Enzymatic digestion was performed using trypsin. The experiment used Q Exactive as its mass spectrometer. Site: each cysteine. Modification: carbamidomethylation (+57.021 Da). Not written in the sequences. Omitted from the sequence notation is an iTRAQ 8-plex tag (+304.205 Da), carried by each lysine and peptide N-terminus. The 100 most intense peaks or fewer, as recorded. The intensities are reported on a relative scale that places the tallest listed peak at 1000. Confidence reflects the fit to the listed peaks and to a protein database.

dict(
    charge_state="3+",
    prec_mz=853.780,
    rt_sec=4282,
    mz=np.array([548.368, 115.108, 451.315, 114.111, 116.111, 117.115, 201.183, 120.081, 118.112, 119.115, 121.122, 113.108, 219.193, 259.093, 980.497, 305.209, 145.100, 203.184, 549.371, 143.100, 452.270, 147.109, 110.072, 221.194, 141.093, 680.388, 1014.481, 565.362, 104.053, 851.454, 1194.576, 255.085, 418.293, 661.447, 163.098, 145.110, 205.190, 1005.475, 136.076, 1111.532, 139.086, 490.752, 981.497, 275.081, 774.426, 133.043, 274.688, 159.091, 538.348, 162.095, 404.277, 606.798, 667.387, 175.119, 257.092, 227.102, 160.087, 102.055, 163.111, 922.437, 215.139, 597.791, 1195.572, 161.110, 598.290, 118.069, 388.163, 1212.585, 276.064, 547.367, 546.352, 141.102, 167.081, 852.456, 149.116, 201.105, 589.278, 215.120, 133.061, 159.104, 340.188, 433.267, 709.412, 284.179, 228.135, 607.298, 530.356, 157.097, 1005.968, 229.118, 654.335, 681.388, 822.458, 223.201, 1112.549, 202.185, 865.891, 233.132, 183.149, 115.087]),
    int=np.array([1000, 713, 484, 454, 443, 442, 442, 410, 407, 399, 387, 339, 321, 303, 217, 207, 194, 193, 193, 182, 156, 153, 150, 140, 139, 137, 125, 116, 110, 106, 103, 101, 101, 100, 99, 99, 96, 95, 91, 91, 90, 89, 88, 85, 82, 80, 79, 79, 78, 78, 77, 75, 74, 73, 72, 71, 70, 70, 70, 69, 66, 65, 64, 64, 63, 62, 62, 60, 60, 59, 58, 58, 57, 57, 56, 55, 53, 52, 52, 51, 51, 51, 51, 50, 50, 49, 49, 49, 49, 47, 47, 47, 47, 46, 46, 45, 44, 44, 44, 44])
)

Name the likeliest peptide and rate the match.
FLDGNEMTLADCNLLPK
ID confidence: 99%

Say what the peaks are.
102.055,imm(E)
104.053,imm(M)
113.108,tag reporter
114.111,tag reporter
115.108,tag reporter
116.111,tag reporter
117.115,tag reporter
118.112,tag reporter
119.115,tag reporter
121.122,tag reporter
133.043,imm(C(cam))
274.688,y2(2+)
305.209,tag ion
388.163,int. CNL
451.315,y1
530.356,y2-H2O
548.368,y2
549.371,y2 isotope
565.362,b2
661.447,y3
680.388,b3
681.388,b3 isotope
851.454,b5
852.456,b5 isotope
980.497,b6
981.497,b6 isotope
1111.532,b7
1194.576,b8-H2O
1195.572,b8-H2O isotope
1212.585,b8

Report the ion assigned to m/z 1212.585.
The ion b8 gives the peak at m/z 1212.585; it corresponds to the first 8 residues (FLDGNEMT), charge 1+.

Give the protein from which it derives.
Chloride intracellular channel protein 4 (CLIC4, Q9Y696), residues 178 to 194.

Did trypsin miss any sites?
None present.